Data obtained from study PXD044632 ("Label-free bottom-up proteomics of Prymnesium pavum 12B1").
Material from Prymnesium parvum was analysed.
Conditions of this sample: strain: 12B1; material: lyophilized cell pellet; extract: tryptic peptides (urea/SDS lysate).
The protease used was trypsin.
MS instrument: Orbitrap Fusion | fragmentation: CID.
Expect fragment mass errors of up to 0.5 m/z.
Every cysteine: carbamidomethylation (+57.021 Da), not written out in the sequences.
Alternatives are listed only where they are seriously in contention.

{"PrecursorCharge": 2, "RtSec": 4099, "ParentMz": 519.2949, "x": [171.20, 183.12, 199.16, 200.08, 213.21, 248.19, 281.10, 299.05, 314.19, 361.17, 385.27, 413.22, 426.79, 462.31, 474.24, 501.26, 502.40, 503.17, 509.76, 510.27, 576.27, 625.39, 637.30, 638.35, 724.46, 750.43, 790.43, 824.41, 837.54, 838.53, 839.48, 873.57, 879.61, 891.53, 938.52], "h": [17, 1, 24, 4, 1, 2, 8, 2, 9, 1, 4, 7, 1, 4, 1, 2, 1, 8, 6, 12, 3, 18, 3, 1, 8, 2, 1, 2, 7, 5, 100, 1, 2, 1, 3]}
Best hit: VVDVYTLTK
Confidence in the match: 0.99
Could also be: none close
Mods: none
Precursor error: -5.0 ppm
Bonds covered: 7 of 8
From protein: glycine--tRNA ligase (AB1Y20_018884, A0AB34JPR1)
Position in protein: 387-395
Protein's organism: Prymnesium parvum
Residues the ladder does not order: T6-L7
Matched peaks: 839.48 y7; 199.16 b2; 625.39 y5; 171.20 a2; 510.27 precursor-H2O++; 314.19 b3; 724.46 y6; 413.22 b4; 462.31 y4; 385.27 a4; 938.52 y8; 576.27 b5; 248.19 y2; 790.43 b7; 891.53 b8